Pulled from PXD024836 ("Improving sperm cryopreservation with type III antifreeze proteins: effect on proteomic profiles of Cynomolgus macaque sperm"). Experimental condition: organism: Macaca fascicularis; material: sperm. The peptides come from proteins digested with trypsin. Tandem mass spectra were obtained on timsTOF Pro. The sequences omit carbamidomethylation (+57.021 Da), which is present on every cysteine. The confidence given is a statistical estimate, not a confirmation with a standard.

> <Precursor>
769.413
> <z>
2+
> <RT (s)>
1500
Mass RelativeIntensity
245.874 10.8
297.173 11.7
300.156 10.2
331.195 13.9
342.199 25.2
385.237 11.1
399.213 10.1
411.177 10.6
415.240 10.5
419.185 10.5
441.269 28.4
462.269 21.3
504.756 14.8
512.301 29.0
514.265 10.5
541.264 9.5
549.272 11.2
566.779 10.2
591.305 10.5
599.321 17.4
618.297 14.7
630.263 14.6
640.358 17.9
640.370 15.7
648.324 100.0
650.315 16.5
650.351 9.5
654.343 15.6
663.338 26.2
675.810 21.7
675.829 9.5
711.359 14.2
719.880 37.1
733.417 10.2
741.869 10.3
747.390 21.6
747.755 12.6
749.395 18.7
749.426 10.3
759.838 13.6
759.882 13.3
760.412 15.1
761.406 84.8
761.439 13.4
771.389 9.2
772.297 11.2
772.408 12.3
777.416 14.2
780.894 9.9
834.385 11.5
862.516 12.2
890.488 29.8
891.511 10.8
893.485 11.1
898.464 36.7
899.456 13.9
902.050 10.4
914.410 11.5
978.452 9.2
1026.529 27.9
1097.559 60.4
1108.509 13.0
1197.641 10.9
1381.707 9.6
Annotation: 462.27 -> y_4, 591.31 -> y_5, 648.32 -> y_6, 761.41 -> y_7, 898.46 -> y_8, 1026.53 -> y_9, 1097.56 -> y_10, 663.34 -> y_12 2+, 719.88 -> y_13 2+, 342.20 -> b_3, 441.27 -> b_4, 512.30 -> b_5, 640.36 -> b_6, 777.42 -> b_7, 504.76 -> y_9-H2O 2+, 711.36 -> y_13-NH3 2+, 749.43 -> a_7, 760.41 -> precursor-H2O 2+
Top hit: VLEVAQHLGESTVR
Probability: 99%
Mods: none; Formula: C66H112N20O22; Theoretical neutral mass: 1536.8260 Da; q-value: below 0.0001